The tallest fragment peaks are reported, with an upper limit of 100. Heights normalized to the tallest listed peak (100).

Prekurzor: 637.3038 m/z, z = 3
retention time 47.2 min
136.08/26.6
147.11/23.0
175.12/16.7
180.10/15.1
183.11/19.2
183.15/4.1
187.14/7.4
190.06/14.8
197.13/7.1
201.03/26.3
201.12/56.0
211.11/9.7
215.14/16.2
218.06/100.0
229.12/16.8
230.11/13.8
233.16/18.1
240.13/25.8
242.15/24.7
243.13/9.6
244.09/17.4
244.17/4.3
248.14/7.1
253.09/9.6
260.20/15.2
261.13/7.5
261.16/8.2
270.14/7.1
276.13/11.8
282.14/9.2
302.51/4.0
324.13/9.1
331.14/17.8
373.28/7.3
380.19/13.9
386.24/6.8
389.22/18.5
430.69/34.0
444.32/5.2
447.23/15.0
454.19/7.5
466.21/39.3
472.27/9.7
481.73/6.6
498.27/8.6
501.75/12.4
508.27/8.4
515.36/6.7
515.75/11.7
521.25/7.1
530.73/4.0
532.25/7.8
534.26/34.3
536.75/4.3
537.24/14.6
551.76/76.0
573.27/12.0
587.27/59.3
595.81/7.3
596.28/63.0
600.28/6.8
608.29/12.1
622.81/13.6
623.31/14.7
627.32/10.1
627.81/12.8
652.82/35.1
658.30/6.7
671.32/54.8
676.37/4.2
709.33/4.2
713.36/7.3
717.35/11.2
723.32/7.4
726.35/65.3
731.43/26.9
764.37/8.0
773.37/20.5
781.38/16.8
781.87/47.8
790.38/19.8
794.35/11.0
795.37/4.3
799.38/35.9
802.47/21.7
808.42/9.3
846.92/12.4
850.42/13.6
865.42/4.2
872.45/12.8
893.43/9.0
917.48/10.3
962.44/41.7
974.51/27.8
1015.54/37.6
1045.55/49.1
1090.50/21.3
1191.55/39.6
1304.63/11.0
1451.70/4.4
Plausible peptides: {"GC[+57.0215]IQFITQYQHSSGQR": 0.99}
Modifications: carbamidomethylation on C2
Elemental formula: C81H124N26O26S
Calculated monoisotopic mass: 1908.8901 Da
Backbone bonds with an ion: 12 of 15
Taxon: Nasonia vitripennis
Residues whose order the peaks leave open: G1-C2, S13-Q15
Peak assignments: 136.08 is imm(Y), 175.12 is y1, 187.14 is int IT-CO, 190.06 is a2, 197.13 is int IT-H2O, 215.14 is int IT, 218.06 is b2, 230.11 is int TQ, 233.16 is int FI-CO, 242.15 is int IQ, 248.14 is int QF-CO, 261.16 is int FI, 276.13 is int QF, 331.14 is b3, 389.22 is int IQF, 447.23 is y4, 481.73 is y8++, 534.26 is y5, 536.75 is y9-H2O++, 537.24 is y9-NH3++, 587.27 is y10-H2O++, 596.28 is y10++, 652.82 is y11++, 671.32 is y6, 717.35 is y12-H2O++, 726.35 is y12++, 781.38 is y7-H2O, 781.87 is y13-NH3++, 790.38 is y13++, 799.38 is y7, 846.92 is y14++, 962.44 is y8, 1090.50 is y9, 1191.55 is y10, 1304.63 is y11, 1451.70 is y12

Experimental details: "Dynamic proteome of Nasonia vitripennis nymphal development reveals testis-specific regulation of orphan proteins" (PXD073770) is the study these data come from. Source organism: Nasonia vitripennis. Digestion: trypsin. Mass spectrometer used: Q Exactive HF.